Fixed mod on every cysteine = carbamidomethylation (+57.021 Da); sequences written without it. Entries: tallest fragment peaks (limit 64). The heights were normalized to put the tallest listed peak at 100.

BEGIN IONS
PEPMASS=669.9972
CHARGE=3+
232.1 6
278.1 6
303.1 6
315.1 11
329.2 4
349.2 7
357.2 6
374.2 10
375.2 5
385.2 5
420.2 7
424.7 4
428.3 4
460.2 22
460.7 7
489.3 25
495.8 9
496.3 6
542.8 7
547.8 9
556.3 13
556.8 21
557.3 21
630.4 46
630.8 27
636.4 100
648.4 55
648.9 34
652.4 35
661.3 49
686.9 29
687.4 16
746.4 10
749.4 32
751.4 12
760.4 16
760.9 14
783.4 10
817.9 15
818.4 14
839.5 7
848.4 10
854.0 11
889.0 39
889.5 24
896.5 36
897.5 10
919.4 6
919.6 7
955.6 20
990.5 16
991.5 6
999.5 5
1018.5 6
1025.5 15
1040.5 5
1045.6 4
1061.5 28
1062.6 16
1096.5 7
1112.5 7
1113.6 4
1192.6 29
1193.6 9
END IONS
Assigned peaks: y2 +GR = 232.1, y3 +A = 303.1, y4 +A = 374.2, y5 +D = 489.3, y6 +F = 636.4, y7 +L = 749.4, y8 +F = 896.5, b9 = 999.5, b10 +I = 1112.5, b10^2 = 556.8, b11^2 +F = 630.4, b12^2 +L = 686.9, b13^2 +F = 760.4, b16^2 +DAA = 889.0, y4-17 = 357.2, y9-18^2 = 496.3, b10-18^2 = 547.8, b13-18^2 = 751.4, b14^2 or y15-18^2 = 817.9, y8 isotope = 897.5, b10 isotope = 1113.6
Proposed peptide: AFHAVCTPDIFLFDAAGR
Assignment confidence: 0.99
Elemental formula: C92H134N24O25S
Calculated monoisotopic mass: 2006.9673 Da
Mass error: +1.2 ppm
Cleavages seen: 8 of 17
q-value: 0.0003
Taxon: Acidithiobacillus caldus
Neutral mass: 2006.970 Da
Residues whose order the peaks leave open: A1-D9, G17-R18

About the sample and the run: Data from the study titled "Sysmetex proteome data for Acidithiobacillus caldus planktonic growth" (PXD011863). Material from Acidithiobacillus caldus was analysed. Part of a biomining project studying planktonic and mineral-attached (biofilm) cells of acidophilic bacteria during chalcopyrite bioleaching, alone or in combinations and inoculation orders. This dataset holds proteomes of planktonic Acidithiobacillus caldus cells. The sample: material: planktonic cells. Protease for the digest: trypsin. These spectra were measured on LTQ Orbitrap Elite. Fragment m/z values are accurate only to about 0.5.